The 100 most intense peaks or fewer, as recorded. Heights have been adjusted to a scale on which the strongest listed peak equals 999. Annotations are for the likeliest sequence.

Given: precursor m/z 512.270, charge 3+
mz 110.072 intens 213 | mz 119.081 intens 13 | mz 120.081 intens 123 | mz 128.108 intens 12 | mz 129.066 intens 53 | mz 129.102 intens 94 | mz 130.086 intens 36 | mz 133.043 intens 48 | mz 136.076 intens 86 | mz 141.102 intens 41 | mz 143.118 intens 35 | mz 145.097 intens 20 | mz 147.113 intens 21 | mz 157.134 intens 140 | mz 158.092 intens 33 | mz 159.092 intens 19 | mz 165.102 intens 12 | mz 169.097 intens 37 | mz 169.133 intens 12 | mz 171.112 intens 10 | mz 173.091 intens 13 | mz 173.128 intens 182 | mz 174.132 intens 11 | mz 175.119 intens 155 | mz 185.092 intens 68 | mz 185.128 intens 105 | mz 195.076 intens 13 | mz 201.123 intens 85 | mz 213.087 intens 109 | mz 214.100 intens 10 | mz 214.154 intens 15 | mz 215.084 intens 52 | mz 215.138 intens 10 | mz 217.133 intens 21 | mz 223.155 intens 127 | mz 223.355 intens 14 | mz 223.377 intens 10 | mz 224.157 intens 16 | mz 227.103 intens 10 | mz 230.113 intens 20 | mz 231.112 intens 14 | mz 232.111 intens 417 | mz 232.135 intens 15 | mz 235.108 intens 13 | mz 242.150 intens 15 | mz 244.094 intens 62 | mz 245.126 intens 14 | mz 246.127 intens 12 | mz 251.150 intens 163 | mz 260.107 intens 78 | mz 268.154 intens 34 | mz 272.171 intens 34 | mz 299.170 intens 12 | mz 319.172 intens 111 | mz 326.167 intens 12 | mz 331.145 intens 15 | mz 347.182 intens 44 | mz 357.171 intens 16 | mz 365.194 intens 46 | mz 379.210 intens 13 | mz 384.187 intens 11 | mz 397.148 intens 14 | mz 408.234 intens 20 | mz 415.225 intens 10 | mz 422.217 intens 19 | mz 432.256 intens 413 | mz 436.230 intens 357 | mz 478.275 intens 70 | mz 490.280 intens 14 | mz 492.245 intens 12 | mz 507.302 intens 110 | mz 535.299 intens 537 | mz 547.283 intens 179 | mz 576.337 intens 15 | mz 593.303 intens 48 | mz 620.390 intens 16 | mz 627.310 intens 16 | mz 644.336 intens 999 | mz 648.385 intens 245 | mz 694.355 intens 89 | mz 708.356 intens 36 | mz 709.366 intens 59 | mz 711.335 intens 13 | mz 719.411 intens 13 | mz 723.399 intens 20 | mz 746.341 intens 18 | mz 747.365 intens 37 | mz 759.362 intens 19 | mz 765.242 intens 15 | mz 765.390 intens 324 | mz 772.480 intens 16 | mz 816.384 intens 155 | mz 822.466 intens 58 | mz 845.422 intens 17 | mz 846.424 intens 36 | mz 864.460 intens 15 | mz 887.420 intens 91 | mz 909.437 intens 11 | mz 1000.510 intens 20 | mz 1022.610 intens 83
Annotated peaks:
mz,ion
110.07,H immonium
129.07,int. AG
143.12,int. AV-CO
157.13,int. LA-CO
158.09,y1-NH3+
171.11,int. AV
175.12,y1+
185.09,int. DP-CO
185.13,int. LA
213.09,int. DP
223.16,a2+
224.16,a2+ 13C
242.15,int. LAG
244.09,int. AGD
245.13,y2-NH3+
251.15,b2+
268.15,b5++
299.17,int. INA
319.17,y3+
347.18,b3-H2O+
365.19,b3+
408.23,a4+
415.23,y4-NH3+
432.26,y4+
436.23,b4+
492.25,y10-NH3++
507.30,a5+
535.30,b5+
547.28,y5+
620.39,a6+
627.31,y6-NH3+
644.34,y6+
648.39,b6+
759.36,y7+
816.38,y8+
887.42,y9+
1000.51,y10+
Assignment: HINAVLAGDPDLGSR - 99%
Formula: C65H107N21O22; Matched intensity: 64%; Cleavages seen: 12 of 14; Observed mass: 1533.788 Da

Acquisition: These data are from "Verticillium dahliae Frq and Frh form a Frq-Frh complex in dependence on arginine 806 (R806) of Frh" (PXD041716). Taxon: Verticillium dahliae JR2. The sample: strain: JR2; material: mycelium; medium: simulated xylem medium; time: 2 days; extract: GFP pull-down eluate. Digestion of the proteins employed trypsin. The experiment used Q Exactive HF as its mass spectrometer. Fragments with a clear isotope pattern were recalculated as singly charged ions.